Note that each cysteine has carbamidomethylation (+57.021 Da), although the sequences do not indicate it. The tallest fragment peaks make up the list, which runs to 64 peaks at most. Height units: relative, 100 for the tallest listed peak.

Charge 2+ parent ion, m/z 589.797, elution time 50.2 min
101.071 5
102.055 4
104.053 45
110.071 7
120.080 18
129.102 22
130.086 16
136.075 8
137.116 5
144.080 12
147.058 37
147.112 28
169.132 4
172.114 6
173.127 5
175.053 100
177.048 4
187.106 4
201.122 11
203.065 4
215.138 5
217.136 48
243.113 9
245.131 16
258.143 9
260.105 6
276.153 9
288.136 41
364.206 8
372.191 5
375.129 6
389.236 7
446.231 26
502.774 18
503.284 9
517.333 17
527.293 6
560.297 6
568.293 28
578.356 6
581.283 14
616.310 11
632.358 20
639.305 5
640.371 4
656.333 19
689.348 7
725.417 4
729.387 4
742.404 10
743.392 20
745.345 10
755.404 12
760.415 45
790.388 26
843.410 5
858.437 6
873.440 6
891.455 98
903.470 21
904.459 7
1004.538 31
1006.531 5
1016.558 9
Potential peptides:
- [Carbamyl]-MIMQDKLEK, 0.99
Monoisotopic mass: 1177.5835 Da
Ion assignments: b1 175.053; y7 891.455; int IM-CO 217.136; Imm-M 104.053; y6 760.415; b2 288.136; a1 147.058; y8 1004.538; y1 147.112; y7 2+ 446.231; y1-H2O 129.102; y6-NH3 743.392; y5 632.358; y8 2+ 502.774; y4 517.333; int IM 245.131; y1-NH3 130.086; precursor-NH3 2+ 581.283; y6-H2O 742.404; y2-H2O 258.143; y2 276.153; y3 389.236; int MQ 260.105; y7-H2O 873.440; int MQD 375.129; Imm-Q 101.071; Imm-E 102.055

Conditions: Sample species: Homo sapiens. Sample details: extract: whole proteome; method: triplex SILAC (light/medium/heavy), basic reversed-phase fractionation, Q Exactive; silac mix: light lenalidomide 1 uM, medium lenalidomide 10 uM, heavy DMSO; fraction: 19. Peptides were produced with trypsin as the protease. Peptide fragmentation: HCD.